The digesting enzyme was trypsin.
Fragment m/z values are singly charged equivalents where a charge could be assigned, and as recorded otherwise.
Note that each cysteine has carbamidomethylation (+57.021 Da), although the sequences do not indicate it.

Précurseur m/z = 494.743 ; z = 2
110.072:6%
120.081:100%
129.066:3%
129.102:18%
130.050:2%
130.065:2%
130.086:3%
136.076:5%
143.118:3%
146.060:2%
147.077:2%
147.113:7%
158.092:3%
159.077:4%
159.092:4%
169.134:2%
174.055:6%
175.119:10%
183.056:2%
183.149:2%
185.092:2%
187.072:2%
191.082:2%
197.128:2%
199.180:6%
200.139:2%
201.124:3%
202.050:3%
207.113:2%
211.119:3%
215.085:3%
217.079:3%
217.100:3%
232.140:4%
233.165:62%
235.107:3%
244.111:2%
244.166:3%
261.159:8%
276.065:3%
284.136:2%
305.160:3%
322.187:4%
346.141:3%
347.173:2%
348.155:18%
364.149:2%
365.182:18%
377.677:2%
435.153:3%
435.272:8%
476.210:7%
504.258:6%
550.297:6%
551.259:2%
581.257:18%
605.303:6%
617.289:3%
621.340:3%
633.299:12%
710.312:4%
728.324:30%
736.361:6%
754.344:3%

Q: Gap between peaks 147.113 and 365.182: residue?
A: The residue mass of tryptophan (W) with dioxidation is 218.069, which matches the gap of 218.069.

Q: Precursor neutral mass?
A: Applying (m/z − 1.00728) × 2 yields 987.471 Da.

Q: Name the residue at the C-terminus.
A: Lysine, symbol K.

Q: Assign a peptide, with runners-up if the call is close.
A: {"FIFSEW(diox)K": "90%"}

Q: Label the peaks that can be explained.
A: 120.081 imm. F, 129.102 y1-H2O, 130.086 y1-NH3, 147.113 y1, 159.092 imm. W, 207.113 internal FS-CO, 233.165 a2, 235.107 internal FS, 261.159 b2, 346.141 internal FSE-H2O, 347.173 y2-H2O, 348.155 y2-NH3, 364.149 internal FSE, 365.182 y2, 435.153 internal SEW(diox), 476.210 y3-H2O, 581.257 y4, 710.312 y5-H2O, 728.324 y5

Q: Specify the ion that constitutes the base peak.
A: Ion: imm. F. m/z: 120.081. Corresponds to the immonium ion of phenylalanine.

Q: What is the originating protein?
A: Fatty acyl-CoA reductase (LOC118280219, A0A9R0DIY4, Spodoptera frugiperda), residues 397 to 403 (shared; other genes: 1).